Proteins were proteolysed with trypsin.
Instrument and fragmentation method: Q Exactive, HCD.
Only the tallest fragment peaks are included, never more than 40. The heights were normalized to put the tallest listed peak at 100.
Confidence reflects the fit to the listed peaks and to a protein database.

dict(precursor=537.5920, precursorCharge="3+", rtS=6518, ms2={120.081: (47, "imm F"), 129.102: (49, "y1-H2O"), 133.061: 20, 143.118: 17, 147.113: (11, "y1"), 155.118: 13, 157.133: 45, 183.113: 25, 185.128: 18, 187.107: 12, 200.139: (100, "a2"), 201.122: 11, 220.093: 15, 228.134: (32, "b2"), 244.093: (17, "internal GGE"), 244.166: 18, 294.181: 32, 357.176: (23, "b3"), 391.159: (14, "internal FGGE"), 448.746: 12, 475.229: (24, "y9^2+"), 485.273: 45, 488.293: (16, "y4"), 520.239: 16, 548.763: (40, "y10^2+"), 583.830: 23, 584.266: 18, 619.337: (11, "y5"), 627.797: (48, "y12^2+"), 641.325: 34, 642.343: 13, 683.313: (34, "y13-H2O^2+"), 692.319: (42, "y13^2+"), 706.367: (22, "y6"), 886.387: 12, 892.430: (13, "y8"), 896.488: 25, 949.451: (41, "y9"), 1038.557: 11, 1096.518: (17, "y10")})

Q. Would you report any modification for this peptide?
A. None.

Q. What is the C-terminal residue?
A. K = lysine.

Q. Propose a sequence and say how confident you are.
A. NLESAFGGESMANRK
Estimated probability: 99%